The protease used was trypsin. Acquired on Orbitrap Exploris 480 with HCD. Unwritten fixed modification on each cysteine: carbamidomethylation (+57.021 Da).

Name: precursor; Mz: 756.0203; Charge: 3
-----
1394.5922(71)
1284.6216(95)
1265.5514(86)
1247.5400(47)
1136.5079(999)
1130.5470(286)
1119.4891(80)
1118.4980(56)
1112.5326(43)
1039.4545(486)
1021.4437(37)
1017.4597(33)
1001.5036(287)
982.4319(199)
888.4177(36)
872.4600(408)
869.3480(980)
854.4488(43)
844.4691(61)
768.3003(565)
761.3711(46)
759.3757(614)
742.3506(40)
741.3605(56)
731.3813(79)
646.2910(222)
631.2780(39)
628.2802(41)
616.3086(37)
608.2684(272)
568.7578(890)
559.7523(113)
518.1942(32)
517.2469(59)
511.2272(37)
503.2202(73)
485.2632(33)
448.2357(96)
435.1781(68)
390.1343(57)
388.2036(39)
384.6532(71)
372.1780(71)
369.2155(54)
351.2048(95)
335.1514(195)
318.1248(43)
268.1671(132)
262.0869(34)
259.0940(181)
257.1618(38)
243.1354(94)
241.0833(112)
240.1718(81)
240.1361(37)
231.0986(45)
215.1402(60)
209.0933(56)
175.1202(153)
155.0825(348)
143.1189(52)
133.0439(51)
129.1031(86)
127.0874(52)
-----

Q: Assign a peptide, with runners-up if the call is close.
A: KQMEELIEEPGLTCCICR
Assignment confidence: very likely, 90%

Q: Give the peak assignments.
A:
ion	m/z
y9	1136.5079
y6	869.3480
y9++	568.7578
b6	759.3757
y5	768.3003
y8	1039.4545
b7	872.4600
internal-PG	155.0825
b8	1001.5036
b9	1130.5470
y4	608.2684
b5	646.2910
y7	982.4319
y2	335.1514
internal-EE	259.0940
y1	175.1202
internal-PGL	268.1671
y9-H2O++	559.7523
internal-EE-H2O	241.0833
y3	448.2357
b11	1284.6216
internal-EL	243.1354
y10	1265.5514
y9-NH3	1119.4891
a6	731.3813
internal-MEEL	503.2202
y5++	384.6532
y11	1394.5922
internal-EEL	372.1780
y6++	435.1781
a7	844.4691
internal-LT	215.1402
b4	517.2469
internal-MEE	390.1343
y9-H2O	1118.4980
b6-H2O	741.3605
internal-PGLT	369.2155
internal-PG-CO	127.0874
imm C(cam)	133.0439
y10-H2O	1247.5400
internal-EE-CO	231.0986
b7-H2O	854.4488
y2-NH3	318.1248
b9-H2O	1112.5326
b5-H2O	628.2802
b6-NH3	742.3506
b3	388.2036
b2	257.1618
b2-NH3	240.1361
y8-H2O	1021.4437
y8-H2O++	511.2272
internal-TC	262.0869
internal-EELI	485.2632
internal-QMEE	518.1942

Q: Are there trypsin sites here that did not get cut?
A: Yes, 1: after K1.